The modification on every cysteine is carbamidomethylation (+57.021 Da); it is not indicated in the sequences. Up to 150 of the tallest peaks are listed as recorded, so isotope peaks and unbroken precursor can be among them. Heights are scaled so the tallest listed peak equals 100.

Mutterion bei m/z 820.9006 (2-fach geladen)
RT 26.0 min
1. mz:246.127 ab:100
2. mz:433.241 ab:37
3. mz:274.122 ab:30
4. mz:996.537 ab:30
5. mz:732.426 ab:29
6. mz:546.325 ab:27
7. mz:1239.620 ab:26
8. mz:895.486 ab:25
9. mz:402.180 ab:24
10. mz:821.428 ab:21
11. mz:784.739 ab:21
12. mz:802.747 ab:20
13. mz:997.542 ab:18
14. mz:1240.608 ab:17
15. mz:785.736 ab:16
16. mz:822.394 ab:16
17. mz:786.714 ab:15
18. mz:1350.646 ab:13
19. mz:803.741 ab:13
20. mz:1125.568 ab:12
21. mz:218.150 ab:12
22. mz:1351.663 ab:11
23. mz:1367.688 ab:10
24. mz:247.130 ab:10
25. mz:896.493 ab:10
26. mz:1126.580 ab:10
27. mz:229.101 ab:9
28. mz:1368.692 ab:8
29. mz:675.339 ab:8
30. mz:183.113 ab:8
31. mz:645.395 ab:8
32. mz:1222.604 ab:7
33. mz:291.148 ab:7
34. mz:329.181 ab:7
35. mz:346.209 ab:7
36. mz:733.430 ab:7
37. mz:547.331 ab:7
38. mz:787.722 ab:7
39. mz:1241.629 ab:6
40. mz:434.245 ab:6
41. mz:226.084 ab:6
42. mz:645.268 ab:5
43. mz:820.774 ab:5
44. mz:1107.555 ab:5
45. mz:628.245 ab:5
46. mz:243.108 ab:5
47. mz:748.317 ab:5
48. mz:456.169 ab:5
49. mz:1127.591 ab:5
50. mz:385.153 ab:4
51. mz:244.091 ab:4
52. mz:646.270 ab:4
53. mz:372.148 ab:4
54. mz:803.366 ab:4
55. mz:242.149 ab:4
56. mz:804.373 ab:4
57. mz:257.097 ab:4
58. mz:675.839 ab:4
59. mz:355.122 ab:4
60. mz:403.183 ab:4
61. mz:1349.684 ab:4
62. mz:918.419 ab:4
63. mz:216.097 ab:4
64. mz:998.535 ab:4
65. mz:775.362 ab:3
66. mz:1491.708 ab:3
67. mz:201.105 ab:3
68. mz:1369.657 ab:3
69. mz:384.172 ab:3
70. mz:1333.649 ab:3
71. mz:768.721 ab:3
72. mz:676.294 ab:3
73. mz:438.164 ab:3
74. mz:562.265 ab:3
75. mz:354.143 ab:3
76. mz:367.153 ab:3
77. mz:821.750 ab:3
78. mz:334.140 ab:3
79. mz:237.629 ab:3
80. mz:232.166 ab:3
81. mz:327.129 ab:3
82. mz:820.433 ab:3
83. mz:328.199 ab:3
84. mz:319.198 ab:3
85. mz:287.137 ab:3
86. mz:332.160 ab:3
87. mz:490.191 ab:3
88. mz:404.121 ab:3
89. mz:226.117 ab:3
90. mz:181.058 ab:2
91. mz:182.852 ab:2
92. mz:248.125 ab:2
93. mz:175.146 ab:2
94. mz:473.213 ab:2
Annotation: 218.150 y2, 346.209 y3, 433.241 y4, 546.325 y5, 645.395 y6, 732.426 y7, 895.486 y8, 996.537 y9, 1125.568 y10, 1239.620 y11, 1367.688 y12, 274.122 b2, 402.180 b3, 645.268 b5, 328.199 y3-H2O, 329.181 y3-NH3, 1222.604 y11-NH3, 1349.684 y12-H2O, 1350.646 y12-NH3, 675.339 y12-H2O++, 384.172 b3-H2O, 385.153 b3-NH3, 628.245 b5-NH3, 246.127 a2, 216.097 internal SQ, 226.084 internal NE-H2O, 242.149 internal LQ, 243.108 internal QN, 244.091 internal NE, 287.137 internal SQA, 247.130 a2 iso1, 403.183 b3 iso1, 434.245 y4 iso1, 547.331 y5 iso1, 646.270 b5 iso1, 675.839 y12-H2O++ iso1, 733.430 y7 iso1, 896.493 y8 iso1, 997.542 y9 iso1, 1126.580 y10 iso1, 1127.591 y10 iso2, 1368.692 y12 iso1
Best match: CLQNETYSVLSQAK
Chance of being right: 99%
Formula: C69H113N19O25S; Theoretical neutral mass: 1639.7876 Da; Precursor mass error: -0.6 ppm; Matched intensity: 64%; Backbone bonds with an ion: 11 of 13; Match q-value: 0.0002; Order not shown by the fragments: C1-L2, A13-K14

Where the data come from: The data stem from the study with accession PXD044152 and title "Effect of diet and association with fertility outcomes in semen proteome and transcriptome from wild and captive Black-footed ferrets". Sample from Mustela nigripes. Recorded for this sample: material: semen (pooled by diet group); method: C18 nanoLC 60 min, Orbitrap Exploris 480, data-dependent acquisition. Proteolytic enzyme: trypsin.